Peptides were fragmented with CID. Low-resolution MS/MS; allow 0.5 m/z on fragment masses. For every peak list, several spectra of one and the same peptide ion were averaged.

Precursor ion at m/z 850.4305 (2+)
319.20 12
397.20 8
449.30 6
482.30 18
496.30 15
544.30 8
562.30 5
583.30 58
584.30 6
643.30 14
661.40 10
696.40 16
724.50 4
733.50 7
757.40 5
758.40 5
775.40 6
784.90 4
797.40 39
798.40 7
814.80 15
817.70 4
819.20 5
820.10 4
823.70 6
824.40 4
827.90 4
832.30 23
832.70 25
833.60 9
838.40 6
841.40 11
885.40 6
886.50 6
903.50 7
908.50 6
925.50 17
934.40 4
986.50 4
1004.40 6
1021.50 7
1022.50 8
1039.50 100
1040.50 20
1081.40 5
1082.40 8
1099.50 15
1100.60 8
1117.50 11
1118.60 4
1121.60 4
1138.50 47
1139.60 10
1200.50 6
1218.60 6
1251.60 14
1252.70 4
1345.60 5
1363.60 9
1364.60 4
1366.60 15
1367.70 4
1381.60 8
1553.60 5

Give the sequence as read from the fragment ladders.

The precursor has m/z 850.4305 and charge 2+, which gives a neutral mass of 1698.846 Da.

y ladder, starting at 19.018 for water plus a proton, read from the C-terminus:
y ion 319.20: +300.18 = perhaps H + Y, or N + W (order unknown)
y ion 482.30: +163.10 = Y
y ion 583.30: +101.00 = T
y ion 696.40: +113.10 = L/I
y ion 797.40: +101.00 = T
y ion 925.50: +128.10 = K/Q
y ion 1039.50: +114.00 = N
y ion 1138.50: +99.00 = V
y ion 1251.60: +113.10 = L/I
y ion 1366.60: +115.00 = D
Final y -> MH+: 333.25 = perhaps F + W, or M(+15.99) + W (order unknown)

The b-ion series, read from the N-terminus, with a start of 1.007 (one proton):
b ion 449.30: +448.29 = an unresolved gap
b ion 562.30: +113.00 = L/I
b ion 661.40: +99.10 = V
b ion 775.40: +114.00 = N
b ion 903.50: +128.10 = K/Q
b ion 1004.40: +100.90 = T
b ion 1117.50: +113.10 = L/I
b ion 1218.60: +101.10 = T
b ion 1381.60: +163.00 = Y
From the last b ion to the whole peptide (MH+ - H2O): 300.24 = perhaps H + Y, or N + W (order unknown)

Reading, N- to C-terminus: (333.25 Da)DLVN(K/Q)TLTY(300.18 Da) (unresolved stretches are given as masses). Each L may be isoleucine.

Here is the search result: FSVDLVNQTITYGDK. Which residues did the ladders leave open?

The gap of 333.25 is FSV, calculated 333.169.
The gap of 300.18 is GDK, calculated 300.143.
Calculated mass 1698.846 Da; observed 1698.846 Da.

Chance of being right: 99%
Identified fragments: 319.20 [y3]; 482.30 [y4]; 583.30 [y5]; 696.40 [y6]; 797.40 [y7]; 925.50 [y8]; 1039.50 [y9]; 1138.50 [y10]; 1251.60 [y11]; 1366.60 [y12]; 733.50 [y13(2+)]; 449.30 [b4]; 562.30 [b5]; 661.40 [b6]; 775.40 [b7]; 903.50 [b8]; 1004.40 [b9]; 1117.50 [b10]; 1218.60 [b11]; 1381.60 [b12]; 908.50 [y8-NH3]; 1021.50 [y9-H2O]; 1022.50 [y9-NH3]; 1121.60 [y10-NH3]; 544.30 [b5-H2O]; 643.30 [b6-H2O]; 757.40 [b7-H2O]; 885.40 [b8-H2O]; 986.50 [b9-H2O]; 1099.50 [b10-H2O]; 841.40 [p-H2O(2+)]; 584.30 [y5 isotope]; 798.40 [y7 isotope]; 1040.50 [y9 isotope]; 1118.60 [b10 isotope]; 1139.60 [y10 isotope]; 1252.70 [y11 isotope]; 1367.70 [y12 isotope]